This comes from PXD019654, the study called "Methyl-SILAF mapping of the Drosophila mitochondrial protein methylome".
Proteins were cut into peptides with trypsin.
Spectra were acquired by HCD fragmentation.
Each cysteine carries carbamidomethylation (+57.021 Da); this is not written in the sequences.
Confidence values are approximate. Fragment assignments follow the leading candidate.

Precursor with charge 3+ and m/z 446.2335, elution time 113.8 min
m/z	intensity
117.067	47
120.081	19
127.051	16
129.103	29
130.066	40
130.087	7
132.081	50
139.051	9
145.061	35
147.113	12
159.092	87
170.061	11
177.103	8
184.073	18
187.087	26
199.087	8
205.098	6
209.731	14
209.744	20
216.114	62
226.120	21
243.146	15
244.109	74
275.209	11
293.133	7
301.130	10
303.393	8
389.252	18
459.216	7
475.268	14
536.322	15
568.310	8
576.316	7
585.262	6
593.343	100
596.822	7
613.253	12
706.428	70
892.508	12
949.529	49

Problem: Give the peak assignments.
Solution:
m/z 147.113: y1 +K
m/z 275.209: y2 +K
m/z 389.252: y3 +N
m/z 536.322: y4 +F
m/z 593.343: y5 +G
m/z 706.428: y6 +L
m/z 892.508: y7 +W
m/z 949.529: y8 +G
m/z 475.268: y8++
m/z 568.310: y9++ +W
m/z 596.822: y10++ +G
m/z 145.061: b2 +GS
m/z 129.103: y1-H2O
m/z 130.087: y1-NH3
m/z 576.316: y5-NH3
m/z 127.051: b2-H2O
m/z 184.073: b3-H2O
m/z 613.253: b6-H2O
m/z 117.067: a2
m/z 177.103: internal GF-CO
m/z 205.098: internal GF
m/z 216.114: internal GW-CO
m/z 243.146: internal NK
m/z 244.109: internal GW
m/z 301.130: internal GWG
m/z 120.081: immonium F
m/z 159.092: immonium W

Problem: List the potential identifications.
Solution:
1. GSGWGWLGFNKK - high

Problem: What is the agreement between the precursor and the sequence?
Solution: Theory gives m/z 446.2314; the error is then +4.7 ppm.

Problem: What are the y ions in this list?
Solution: y1, y2, y3, y4, y5, y6, y7, y8, y9 and y10.

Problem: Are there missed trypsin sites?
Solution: 1 altogether: after K11.

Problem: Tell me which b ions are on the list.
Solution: b2.